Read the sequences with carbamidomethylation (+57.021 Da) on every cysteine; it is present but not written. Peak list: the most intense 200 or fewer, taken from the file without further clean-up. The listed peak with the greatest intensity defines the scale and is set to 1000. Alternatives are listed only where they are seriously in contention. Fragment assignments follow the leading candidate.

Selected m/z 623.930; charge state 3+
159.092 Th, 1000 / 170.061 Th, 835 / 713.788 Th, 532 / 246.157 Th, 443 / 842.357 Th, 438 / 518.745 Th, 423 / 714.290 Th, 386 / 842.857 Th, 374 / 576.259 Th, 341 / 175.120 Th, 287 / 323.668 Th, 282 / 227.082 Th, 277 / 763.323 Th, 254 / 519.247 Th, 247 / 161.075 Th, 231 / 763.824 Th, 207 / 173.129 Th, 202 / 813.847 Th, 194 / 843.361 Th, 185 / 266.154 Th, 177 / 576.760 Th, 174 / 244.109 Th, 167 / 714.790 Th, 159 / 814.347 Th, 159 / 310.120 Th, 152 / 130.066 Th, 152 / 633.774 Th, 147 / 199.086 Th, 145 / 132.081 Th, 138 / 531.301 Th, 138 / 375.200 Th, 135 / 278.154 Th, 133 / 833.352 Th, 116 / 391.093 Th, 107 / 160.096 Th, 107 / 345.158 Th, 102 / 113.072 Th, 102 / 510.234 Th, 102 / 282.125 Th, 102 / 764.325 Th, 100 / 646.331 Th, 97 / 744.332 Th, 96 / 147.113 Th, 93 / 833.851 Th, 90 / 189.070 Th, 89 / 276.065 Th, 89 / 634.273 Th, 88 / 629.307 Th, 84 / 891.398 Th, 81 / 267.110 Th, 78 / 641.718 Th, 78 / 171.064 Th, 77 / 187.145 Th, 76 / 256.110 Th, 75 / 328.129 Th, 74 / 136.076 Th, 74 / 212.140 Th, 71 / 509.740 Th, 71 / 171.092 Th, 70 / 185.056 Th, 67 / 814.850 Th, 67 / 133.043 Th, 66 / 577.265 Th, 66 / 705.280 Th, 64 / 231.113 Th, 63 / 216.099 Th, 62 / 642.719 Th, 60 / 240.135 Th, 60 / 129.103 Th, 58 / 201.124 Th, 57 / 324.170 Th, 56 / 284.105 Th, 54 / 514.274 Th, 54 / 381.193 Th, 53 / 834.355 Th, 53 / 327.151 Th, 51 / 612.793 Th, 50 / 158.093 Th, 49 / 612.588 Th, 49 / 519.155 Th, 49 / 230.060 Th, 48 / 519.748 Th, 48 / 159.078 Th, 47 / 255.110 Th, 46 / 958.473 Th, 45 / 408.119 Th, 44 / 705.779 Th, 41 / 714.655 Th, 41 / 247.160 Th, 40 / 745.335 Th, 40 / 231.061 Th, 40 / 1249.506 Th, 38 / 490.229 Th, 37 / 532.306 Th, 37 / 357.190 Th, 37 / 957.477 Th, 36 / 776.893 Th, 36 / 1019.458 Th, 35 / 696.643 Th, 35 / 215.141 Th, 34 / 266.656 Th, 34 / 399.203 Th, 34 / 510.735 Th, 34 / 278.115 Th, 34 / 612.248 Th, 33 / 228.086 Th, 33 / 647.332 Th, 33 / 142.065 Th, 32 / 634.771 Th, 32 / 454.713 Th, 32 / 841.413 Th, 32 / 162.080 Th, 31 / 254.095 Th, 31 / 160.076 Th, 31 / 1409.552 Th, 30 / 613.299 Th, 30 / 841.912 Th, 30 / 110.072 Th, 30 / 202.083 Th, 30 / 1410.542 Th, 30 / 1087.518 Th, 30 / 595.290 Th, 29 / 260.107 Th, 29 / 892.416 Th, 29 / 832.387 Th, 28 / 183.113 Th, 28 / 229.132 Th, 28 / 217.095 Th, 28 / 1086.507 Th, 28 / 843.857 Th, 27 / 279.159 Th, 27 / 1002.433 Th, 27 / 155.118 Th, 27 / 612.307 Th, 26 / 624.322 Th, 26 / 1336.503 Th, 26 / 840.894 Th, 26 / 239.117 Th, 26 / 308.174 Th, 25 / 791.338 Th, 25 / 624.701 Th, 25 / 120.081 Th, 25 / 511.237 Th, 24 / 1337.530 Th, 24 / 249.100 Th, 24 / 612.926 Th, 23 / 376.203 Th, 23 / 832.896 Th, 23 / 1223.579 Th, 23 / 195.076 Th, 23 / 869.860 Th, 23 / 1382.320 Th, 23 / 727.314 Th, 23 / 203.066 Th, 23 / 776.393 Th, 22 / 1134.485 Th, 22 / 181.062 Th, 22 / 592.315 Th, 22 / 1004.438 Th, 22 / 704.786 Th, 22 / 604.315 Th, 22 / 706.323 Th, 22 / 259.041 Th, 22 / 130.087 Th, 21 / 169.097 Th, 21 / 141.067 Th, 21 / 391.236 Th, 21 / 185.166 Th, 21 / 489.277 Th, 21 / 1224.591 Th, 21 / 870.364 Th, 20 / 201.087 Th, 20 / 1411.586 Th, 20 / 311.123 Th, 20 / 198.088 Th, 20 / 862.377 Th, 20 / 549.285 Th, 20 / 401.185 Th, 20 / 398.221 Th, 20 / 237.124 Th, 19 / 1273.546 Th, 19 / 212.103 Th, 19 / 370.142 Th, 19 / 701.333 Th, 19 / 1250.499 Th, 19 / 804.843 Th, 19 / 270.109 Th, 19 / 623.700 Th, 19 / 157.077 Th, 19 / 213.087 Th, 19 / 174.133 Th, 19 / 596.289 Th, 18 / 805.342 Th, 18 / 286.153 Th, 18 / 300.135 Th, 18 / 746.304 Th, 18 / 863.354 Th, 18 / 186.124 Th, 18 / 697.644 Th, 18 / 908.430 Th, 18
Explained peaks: 175.12 y1 +R, 246.16 y2 +A, 375.20 y3 +E, 531.30 y4 +R, 266.15 y4²⁺, 646.33 y5 +D, 323.67 y5²⁺, 908.43 y7 +FD, 454.71 y7²⁺, 518.75 y8²⁺ +Q, 576.26 y9²⁺ +D, 633.77 y10²⁺ +D, 713.79 y11²⁺ +C, 763.32 y12²⁺ +V, 813.85 y13²⁺ +T, 842.36 y14²⁺ +G, 244.11 b2 +WG, 345.16 b3 +T, 158.09 y1-NH3, 229.13 y2-NH3, 357.19 y3-H2O, 514.27 y4-NH3, 629.31 y5-NH3, 744.33 y6-NH3, 891.40 y7-NH3, 1019.46 y8-NH3, 509.74 y8-H2O²⁺, 510.23 y8-NH3²⁺, 1134.49 y9-NH3, 1249.51 y10-NH3, 1409.55 y11-NH3, 704.79 y11-H2O²⁺, 705.28 y11-NH3²⁺, 804.84 y13-H2O²⁺, 833.35 y14-H2O²⁺, 141.07 internal-GT-H2O, 159.08 internal-GT, 173.13 internal-TV-CO, 183.11 internal-TV-H2O, 201.09 internal-EA, 201.12 internal-TV, 203.07 internal-DD-CO, 231.06 internal-DD, 260.11 internal-VC, 276.07 internal-CD, 286.15 internal-RE, 391.09 internal-CDD, 519.16 internal-CDDQ, 120.08 F immonium, 133.04 C(cam) immonium, 159.09 W immonium, 160.10 W immonium M+1, 174.13 internal-TV-CO M+1, 247.16 y2 M+1, 266.66 y4²⁺ M+1, 324.17 y5²⁺ M+1, 376.20 y3 M+1, 510.74 y8-NH3²⁺ M+1, 511.24 y8-NH3²⁺ M+2, 519.25 y8²⁺ M+1, 519.75 y8²⁺ M+2, 532.31 y4 M+1, 576.76 y9²⁺ M+1, 577.27 y9²⁺ M+2, 634.27 y10²⁺ M+1, 634.77 y10²⁺ M+2, 647.33 y5 M+1, 705.78 y11-NH3²⁺ M+1, 714.29 y11²⁺ M+1, 714.79 y11²⁺ M+2, 745.34 y6-NH3 M+1, 763.82 y12²⁺ M+1, 764.33 y12²⁺ M+2, 805.34 y13-H2O²⁺ M+1, 814.35 y13²⁺ M+1, 814.85 y13²⁺ M+2, 833.85 y14-H2O²⁺ M+1, 834.36 y14-H2O²⁺ M+2, 842.86 y14²⁺ M+1, 843.36 y14²⁺ M+2, 843.86 y14²⁺ M+3, 1250.50 y10-NH3 M+1
Candidate: WGTVCDDQFDDREAR (confidence 99%)
Chemical formula: C77H112N24O29S
Intensity explained: 62%
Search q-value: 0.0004
Organism: Mytilus galloprovincialis
Precursor neutral mass: 1868.768 Da
Stretches of unproven order: F9-D10

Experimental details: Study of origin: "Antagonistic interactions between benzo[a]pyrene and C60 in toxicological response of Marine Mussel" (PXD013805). The sample analysed here came from Mytilus galloprovincialis. Conditions of this sample: material: digestive gland. For digestion, trypsin was used. Tandem mass spectra were obtained on LTQ Orbitrap Velos.